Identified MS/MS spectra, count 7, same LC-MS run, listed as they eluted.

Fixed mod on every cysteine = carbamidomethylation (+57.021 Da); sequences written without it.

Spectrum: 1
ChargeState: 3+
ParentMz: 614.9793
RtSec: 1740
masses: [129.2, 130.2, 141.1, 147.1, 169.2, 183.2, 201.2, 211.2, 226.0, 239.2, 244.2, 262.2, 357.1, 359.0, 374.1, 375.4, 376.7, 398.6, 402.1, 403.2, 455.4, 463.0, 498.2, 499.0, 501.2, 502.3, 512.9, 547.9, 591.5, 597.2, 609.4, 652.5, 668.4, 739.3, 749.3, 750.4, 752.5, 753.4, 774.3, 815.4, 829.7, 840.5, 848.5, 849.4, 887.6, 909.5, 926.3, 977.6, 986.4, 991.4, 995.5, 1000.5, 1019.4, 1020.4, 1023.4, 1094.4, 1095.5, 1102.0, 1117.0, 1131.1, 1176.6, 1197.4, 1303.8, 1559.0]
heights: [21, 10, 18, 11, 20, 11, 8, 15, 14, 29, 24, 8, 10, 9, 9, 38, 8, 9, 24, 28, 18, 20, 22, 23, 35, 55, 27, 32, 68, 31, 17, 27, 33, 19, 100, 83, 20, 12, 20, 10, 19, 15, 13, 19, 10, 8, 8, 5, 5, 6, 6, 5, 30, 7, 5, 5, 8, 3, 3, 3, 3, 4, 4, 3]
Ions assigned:
y1-H2O: 129.2
a2: 141.1
y1: 147.1
b2: 169.2
y2-H2O: 244.2
y2: 262.2
y6^2+: 375.4
b7^2+: 376.7
y10^3+: 403.2
b9^2+: 498.2
b10^2+: 547.9
y15^3+: 591.5
y5 or y11^2+: 652.5
y6: 749.3
b7: 752.5
b7 iso1: 753.4
y13^2+: 774.3
y7: 848.5
b9-H2O: 977.6
b9: 995.5
b10: 1094.4
y11: 1303.8
Best match: APQDKPDDKVPVQYDK (confidence 0.99)
Neutral mass: 1841.916 Da

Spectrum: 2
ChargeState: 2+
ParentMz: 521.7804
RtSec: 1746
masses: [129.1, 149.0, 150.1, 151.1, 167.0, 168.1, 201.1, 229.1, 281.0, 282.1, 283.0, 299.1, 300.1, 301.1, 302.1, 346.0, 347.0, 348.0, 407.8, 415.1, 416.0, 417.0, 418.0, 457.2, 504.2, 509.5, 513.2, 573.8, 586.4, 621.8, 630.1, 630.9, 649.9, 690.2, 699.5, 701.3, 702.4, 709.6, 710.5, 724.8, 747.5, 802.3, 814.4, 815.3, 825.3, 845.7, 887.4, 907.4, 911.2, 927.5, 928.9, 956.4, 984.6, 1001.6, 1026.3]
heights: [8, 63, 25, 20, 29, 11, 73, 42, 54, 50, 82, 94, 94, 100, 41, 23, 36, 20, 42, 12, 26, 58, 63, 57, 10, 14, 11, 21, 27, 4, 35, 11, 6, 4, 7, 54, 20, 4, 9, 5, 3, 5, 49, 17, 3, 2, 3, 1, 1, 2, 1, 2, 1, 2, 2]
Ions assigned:
a2: 201.1
b2: 229.1
y7^2+: 407.8
y4 or b4: 457.2
y5: 586.4
y6: 701.3
y6 iso1: 702.4
y7: 814.4
y7 iso1: 815.3
y8: 927.5
Best match: DIIDEPGKR (confidence 0.99)
Neutral mass: 1041.546 Da

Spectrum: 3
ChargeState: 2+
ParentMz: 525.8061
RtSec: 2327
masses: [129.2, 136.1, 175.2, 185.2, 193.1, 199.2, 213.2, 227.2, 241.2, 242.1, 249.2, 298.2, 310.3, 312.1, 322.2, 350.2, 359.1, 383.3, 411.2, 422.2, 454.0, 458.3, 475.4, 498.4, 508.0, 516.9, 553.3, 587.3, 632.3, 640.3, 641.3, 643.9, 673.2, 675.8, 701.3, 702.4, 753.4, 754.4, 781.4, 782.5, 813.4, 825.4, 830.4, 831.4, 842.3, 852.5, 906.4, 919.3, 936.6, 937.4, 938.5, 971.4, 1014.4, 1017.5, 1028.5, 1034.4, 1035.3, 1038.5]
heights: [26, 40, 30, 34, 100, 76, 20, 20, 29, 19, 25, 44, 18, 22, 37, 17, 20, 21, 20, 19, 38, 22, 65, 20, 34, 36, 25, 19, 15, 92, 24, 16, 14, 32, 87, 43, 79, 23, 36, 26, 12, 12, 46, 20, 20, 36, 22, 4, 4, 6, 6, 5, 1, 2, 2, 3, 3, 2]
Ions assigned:
y1: 175.2
b2: 199.2
b3: 298.2
y2: 312.1
y3 or a4: 383.3
b4: 411.2
y4: 454.0
y9^2+: 475.4
b5: 498.4
precursor-H2O^2+: 516.9
y5: 553.3
y6: 640.3
y6 iso1: 641.3
y7: 753.4
y7 iso1: 754.4
y8: 852.5
Best match: TPVLSVAAHR (confidence 0.99)
Neutral mass: 1049.598 Da

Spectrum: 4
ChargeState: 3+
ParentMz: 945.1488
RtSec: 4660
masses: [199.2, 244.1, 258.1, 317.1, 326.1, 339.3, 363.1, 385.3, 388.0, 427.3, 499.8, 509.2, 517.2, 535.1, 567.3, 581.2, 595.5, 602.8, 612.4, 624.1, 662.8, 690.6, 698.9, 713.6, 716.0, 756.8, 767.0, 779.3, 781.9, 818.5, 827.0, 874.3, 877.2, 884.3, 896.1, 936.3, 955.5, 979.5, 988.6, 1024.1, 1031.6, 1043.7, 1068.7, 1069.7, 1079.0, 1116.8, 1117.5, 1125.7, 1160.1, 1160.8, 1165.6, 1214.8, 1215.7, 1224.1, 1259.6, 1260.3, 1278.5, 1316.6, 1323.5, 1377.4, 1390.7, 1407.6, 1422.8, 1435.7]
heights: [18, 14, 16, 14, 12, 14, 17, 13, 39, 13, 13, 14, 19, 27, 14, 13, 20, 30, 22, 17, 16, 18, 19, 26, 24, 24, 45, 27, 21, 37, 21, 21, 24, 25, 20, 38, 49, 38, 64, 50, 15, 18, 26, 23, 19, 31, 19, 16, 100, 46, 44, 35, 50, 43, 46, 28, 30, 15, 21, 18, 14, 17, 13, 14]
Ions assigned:
b3: 317.1
b4: 388.0
y13^3+: 509.2
b16^2+: 827.0
b17-H2O^2+: 874.3
y15^2+: 896.1
y8: 955.5
y9: 1068.7
y21^2+: 1160.1
y22^2+: 1224.1
y23^2+: 1259.6
b24-H2O^2+: 1278.5
y24^2+: 1323.5
b14: 1422.8
Best match: TSQAQSGQAPSHELETIITTQHEVLK (confidence 0.90)
Neutral mass: 2832.425 Da

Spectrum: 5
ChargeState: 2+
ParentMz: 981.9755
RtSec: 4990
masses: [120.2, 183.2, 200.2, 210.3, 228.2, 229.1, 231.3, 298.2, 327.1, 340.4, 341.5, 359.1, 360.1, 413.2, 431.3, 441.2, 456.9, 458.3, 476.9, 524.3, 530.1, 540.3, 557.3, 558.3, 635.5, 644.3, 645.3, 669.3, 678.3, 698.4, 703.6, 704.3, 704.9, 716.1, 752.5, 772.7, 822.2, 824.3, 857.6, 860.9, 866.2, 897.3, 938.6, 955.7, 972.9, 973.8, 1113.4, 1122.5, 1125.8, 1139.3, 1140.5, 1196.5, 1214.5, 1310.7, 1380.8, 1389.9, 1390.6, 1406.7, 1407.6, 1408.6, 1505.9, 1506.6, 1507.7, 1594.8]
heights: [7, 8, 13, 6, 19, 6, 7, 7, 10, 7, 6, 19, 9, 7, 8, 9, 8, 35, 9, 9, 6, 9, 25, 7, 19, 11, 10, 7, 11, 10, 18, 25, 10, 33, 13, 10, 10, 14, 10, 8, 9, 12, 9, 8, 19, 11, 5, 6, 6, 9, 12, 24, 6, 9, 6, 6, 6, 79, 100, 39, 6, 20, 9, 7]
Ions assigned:
a2: 200.2
b2-H2O: 210.3
b2: 228.2
b3: 359.1
b4-NH3: 441.2
b4: 458.3
b5-NH3: 540.3
b5: 557.3
b5 iso1: 558.3
precursor-H2O^2+: 972.9
y9-NH3: 1122.5
y10: 1196.5
y12: 1406.7
y13: 1505.9
Best match: QVMVVPIGPTCDEYAQR (confidence 0.90)
Neutral mass: 1961.936 Da

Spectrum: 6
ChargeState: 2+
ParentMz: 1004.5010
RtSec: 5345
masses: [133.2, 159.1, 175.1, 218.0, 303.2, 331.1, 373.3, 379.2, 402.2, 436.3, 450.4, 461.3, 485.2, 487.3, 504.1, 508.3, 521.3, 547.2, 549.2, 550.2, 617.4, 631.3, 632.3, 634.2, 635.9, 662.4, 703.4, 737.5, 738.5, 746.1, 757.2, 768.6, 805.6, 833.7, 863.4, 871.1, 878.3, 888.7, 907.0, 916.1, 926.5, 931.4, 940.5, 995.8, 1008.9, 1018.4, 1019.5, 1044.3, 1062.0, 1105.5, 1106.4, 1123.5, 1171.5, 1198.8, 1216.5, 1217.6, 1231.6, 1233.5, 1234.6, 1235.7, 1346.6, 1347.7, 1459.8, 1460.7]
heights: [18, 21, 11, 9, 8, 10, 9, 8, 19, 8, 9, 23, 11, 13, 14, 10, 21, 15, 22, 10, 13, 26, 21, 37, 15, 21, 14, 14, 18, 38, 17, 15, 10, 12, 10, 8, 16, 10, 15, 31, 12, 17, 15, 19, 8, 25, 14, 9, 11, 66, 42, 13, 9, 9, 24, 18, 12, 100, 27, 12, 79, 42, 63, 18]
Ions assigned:
y1: 175.1
y2: 303.2
b3: 379.2
b4: 436.3
y4: 461.3
a5: 521.3
b5: 549.2
b5 iso1: 550.2
y12^2+: 617.4
y6: 631.3
b6: 662.4
y7: 746.1
y9: 931.4
y10: 1018.4
y10 iso1: 1019.5
y11: 1105.5
y11 iso1: 1106.4
y12-NH3: 1216.5
y12-NH3 iso1: 1217.6
y12: 1233.5
y12 iso1: 1234.6
y13: 1346.6
y13 iso1: 1347.7
y14: 1459.8
y14 iso1: 1460.7
Best match: AFCGLLLQSSGQDGLSAQR (confidence 0.99)
Neutral mass: 2006.987 Da

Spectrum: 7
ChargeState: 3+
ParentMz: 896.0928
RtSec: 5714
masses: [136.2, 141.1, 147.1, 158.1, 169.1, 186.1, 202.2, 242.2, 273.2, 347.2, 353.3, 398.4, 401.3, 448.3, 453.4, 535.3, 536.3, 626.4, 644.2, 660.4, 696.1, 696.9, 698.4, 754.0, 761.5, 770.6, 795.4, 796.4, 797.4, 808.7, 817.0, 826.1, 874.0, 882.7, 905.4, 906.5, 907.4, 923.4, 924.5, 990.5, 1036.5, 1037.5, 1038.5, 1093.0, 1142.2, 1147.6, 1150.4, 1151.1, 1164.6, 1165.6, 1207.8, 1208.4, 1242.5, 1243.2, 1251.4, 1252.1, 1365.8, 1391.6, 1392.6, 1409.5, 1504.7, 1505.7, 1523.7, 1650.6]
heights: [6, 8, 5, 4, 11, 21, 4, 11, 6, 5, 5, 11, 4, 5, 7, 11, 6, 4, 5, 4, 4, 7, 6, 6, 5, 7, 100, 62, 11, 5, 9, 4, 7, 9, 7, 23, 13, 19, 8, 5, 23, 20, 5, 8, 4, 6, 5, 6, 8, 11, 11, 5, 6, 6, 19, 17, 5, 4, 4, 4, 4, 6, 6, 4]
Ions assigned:
Y immonium: 136.2
y1: 147.1
a2: 158.1
b2-NH3: 169.1
b2: 186.1
y2-H2O: 242.2
b3: 273.2
y3: 347.2
y7^2+: 398.4
y4: 448.3
y5: 535.3
b7-NH3: 644.2
y6: 698.4
y7: 795.4
y7 iso1: 796.4
b15-H2O^2+: 817.0
b15^2+: 826.1
y15^2+ or b16^2+: 882.7
y8-NH3: 906.5
y8-NH3 iso1: 907.4
y8: 923.4
y8 iso1: 924.5
y9: 1036.5
y19^2+: 1093.0
y10-NH3: 1147.6
y10: 1164.6
y21^2+: 1207.8
y22^2+: 1251.4
b13-H2O: 1391.6
b13-H2O iso1: 1392.6
b13: 1409.5
b14-H2O: 1504.7
b15: 1650.6
Best match: ANSDDGTYVHDFSLQLQPYSTSLK (confidence 0.99)
Neutral mass: 2685.257 Da

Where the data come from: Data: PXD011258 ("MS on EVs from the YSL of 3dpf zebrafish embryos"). Sampled organism(s): Danio rerio. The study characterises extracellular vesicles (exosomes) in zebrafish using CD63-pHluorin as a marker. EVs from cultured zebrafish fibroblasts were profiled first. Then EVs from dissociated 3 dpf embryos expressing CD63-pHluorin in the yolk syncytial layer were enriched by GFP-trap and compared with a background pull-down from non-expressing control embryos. Recorded for this sample: material: extracellular vesicles. Protease for the digest: trypsin. Fragmentation was carried out by HCD, with LTQ Orbitrap as the instrument. Expect fragment mass errors of up to 0.5 m/z.